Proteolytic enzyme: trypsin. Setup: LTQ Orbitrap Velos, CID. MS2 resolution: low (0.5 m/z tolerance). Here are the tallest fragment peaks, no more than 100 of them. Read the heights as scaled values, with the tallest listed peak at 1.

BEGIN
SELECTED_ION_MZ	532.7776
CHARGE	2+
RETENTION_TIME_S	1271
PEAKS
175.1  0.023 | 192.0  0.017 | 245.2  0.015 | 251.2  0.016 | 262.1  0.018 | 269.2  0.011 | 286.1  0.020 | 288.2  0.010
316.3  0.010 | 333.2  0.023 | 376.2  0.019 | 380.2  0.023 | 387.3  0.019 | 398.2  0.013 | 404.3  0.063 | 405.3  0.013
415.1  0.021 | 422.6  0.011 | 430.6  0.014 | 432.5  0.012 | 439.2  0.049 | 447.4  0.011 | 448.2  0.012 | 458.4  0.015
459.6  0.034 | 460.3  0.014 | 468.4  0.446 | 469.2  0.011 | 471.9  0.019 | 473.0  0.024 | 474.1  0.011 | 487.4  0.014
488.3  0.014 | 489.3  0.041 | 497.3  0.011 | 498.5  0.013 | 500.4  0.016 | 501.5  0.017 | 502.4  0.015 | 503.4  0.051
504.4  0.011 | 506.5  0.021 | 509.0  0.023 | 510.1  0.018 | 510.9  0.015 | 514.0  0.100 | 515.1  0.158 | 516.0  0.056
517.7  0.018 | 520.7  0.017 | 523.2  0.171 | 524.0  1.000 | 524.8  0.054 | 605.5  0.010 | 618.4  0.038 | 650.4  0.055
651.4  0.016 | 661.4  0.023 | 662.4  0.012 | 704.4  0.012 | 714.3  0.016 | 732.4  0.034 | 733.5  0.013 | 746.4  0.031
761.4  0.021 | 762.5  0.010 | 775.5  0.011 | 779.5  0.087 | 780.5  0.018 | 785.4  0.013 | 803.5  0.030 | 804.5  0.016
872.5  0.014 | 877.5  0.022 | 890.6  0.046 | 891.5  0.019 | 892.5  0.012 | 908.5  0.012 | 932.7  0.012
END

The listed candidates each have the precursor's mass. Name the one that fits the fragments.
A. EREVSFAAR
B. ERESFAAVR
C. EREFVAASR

C

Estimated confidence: 99%
Matched peaks: y1 (175.1) | y3 (333.2) | y4 (404.3) | y4 iso1 (405.3) | b3 (415.1) | y8^2+ (468.4) | y5 (503.4) | y5 iso1 (504.4) | precursor-H2O^2+ (524.0) | y6 (650.4) | y6 iso1 (651.4) | b5 (661.4) | b5 iso1 (662.4) | b6 (732.4) | b6 iso1 (733.5) | y7-H2O (761.4) | y7-H2O iso1 (762.5) | y7 (779.5) | y7 iso1 (780.5) | b7 (803.5) | b7 iso1 (804.5) | b8 (890.6) | b8 iso1 (891.5)